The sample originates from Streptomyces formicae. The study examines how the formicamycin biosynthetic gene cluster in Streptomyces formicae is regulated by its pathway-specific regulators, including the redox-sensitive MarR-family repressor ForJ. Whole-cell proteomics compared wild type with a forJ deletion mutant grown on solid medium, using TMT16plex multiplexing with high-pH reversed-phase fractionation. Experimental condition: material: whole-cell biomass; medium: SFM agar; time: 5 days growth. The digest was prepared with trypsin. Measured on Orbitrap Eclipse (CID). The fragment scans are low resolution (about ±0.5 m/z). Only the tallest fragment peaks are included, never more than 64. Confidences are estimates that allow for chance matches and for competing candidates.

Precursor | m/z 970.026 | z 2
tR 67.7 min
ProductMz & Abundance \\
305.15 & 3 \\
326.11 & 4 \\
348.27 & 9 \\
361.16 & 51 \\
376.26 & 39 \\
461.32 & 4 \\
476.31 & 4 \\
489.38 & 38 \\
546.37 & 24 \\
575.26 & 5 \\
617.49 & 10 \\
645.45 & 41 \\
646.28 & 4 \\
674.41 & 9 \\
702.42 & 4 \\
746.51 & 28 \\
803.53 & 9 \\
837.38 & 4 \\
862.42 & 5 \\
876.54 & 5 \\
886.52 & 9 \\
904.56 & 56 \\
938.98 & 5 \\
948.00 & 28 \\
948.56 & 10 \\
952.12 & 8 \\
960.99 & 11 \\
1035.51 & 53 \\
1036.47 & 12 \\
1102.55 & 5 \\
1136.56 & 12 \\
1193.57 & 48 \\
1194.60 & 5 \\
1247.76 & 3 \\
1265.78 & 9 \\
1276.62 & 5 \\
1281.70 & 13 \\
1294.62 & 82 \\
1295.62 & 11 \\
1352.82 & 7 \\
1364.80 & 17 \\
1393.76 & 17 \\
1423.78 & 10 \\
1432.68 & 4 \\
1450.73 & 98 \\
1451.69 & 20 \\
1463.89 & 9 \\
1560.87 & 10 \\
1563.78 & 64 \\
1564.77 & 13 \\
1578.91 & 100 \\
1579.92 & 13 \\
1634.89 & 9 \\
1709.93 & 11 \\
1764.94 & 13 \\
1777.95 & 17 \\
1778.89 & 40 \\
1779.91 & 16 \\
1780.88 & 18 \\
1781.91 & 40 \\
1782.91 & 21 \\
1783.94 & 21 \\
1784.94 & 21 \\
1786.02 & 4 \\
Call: (tmtpro)-AIGVTGTPTYVVDGER
Probability correct: 99%
Modifications: a TMTpro tag on the N-terminus
Chemical formula: C79[13C]7H140N20[15N]2O28
Calculated mass: 1938.0383 Da
Bond coverage: 13 of 15
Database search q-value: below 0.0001
Source protein: Protein-disulfide isomerase (KY5_1329, A0A291Q4B7)
Position in protein: 130-145
Protein's organism: Streptomyces formicae
Precursor neutral mass: 1938.037 Da
Peak labels:
361.16: y3
476.31: y4
575.26: y5
674.41: y6
837.38: y7
1035.51: y9
1136.56: y10
1193.57: y11
1294.62: y12
1393.76: y13
1450.73: y14
1563.78: y15
376.26: b1
489.38: b2
546.37: b3
645.45: b4
746.51: b5
803.53: b6
904.56: b7
1102.55: b9
1265.78: b10
1364.80: b11
1463.89: b12
1578.91: b13
1764.94: b15
1276.62: y12-H2O
1432.68: y14-H2O
886.52: b7-H2O
1247.76: b10-H2O
1560.87: b13-H2O
348.27: a1
461.32: a2
617.49: a4
876.54: a7
960.99: precursor-H2O^2+
646.28: b4 iso1
1036.47: y9 iso1
1194.60: y11 iso1
1295.62: y12 iso1
1451.69: y14 iso1
1564.77: y15 iso1
1579.92: b13 iso1